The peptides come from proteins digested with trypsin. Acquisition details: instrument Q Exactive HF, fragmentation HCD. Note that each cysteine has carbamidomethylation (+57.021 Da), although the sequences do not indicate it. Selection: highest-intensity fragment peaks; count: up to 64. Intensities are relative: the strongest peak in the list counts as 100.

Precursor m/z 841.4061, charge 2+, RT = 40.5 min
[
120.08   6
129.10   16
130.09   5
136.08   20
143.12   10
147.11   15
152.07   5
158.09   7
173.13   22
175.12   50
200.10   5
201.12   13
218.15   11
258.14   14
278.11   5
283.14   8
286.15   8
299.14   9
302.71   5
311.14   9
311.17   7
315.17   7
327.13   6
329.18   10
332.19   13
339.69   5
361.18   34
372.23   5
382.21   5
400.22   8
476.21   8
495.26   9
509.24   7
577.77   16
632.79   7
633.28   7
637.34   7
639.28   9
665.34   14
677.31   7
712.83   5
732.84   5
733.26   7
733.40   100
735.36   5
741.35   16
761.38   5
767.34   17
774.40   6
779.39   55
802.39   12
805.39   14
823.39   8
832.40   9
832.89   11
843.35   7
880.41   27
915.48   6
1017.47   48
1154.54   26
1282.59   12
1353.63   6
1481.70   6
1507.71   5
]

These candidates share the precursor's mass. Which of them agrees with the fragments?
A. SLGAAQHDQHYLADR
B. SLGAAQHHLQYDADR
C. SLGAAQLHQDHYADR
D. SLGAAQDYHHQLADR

B = SLGAAQHHLQYDADR.

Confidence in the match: 0.99
Fragment ions:
- imm(Y), 136.08
- y1-NH3, 158.09
- a2, 173.13
- y1, 175.12
- int AQ, 200.10
- b2, 201.12
- b3, 258.14
- b4-H2O, 311.17
- b4, 329.18
- y3, 361.18
- b5-H2O, 382.21
- b5, 400.22
- y4, 476.21
- y8++, 509.24
- y9++, 577.77
- y10-H2O++, 632.79
- y10-NH3++, 633.28
- a7, 637.34
- y5, 639.28
- b7, 665.34
- y11++, 677.31
- y13-NH3++, 732.84
- y13++, 741.35
- y6, 767.34
- a8, 774.40
- b8, 802.39
- parent-H2O++, 832.40
- parent-NH3++, 832.89
- y7, 880.41
- b9, 915.48
- y8, 1017.47
- y9, 1154.54
- y10, 1282.59
- y11, 1353.63
- y13, 1481.70